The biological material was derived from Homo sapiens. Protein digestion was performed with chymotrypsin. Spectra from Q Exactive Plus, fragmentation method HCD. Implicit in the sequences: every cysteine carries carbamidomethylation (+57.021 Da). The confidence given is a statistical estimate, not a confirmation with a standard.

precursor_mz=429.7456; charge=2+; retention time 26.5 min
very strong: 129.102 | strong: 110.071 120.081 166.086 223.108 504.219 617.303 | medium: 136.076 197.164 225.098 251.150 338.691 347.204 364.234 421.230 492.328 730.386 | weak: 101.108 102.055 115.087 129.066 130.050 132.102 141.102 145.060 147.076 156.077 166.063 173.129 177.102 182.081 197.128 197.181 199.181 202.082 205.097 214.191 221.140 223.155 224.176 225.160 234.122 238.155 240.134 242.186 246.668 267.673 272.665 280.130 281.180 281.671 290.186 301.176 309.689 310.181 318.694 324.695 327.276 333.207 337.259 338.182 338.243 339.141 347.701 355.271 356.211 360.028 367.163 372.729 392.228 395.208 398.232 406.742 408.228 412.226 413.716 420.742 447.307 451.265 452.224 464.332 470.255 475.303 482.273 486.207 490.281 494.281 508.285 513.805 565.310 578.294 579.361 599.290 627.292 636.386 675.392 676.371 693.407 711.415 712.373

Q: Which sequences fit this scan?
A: KIIHSGGF - near certain

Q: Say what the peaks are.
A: 120.081 (Imm-F) | 166.086 (y1) | 504.219 (y5) | 110.071 (Imm-H) | 617.303 (y6) | 223.108 (y2) | 730.386 (y7) | 251.150 (int. IH) | 421.230 (prec-NH3 2+) | 364.234 (int. IIH) | 225.098 (int. HS) | 338.691 (b7-NH3 2+) | 492.328 (b4) | 347.204 (b7 2+) | 202.082 (int. SGG) | 486.207 (y5-H2O) | 310.181 (b6-NH3 2+) | 367.163 (y4) | 225.160 (b2-NH3) | 338.182 (int. IHS) | 693.407 (b7) | 242.186 (b2) | 451.265 (int. IIHS) | 599.290 (y6-H2O) | 355.271 (b3) | 712.373 (y7-H2O) | 281.671 (b5-NH3 2+) | 280.130 (y3) | 318.694 (b6 2+) | 337.259 (b3-H2O) | 223.155 (int. IH-CO) | 101.108 (a1) | 339.141 (int. HSGG) | 676.371 (b7-NH3) | 475.303 (b4-NH3) | 464.332 (a4) | 224.176 (b2-H2O) | 238.155 (b4-NH3 2+) | 420.742 (prec-H2O 2+) | 290.186 (b5 2+) | 246.668 (b4 2+) | 327.276 (a3) | 214.191 (a2) | 636.386 (b6) | 675.392 (b7-H2O) | 338.243 (b3-NH3) | 579.361 (b5) | 309.689 (b6-H2O 2+) | 145.060 (int. SG) | 281.180 (b5-H2O 2+) | 205.097 (y2-H2O)

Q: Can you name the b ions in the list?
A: b2, b3, b4, b5, b6 and b7.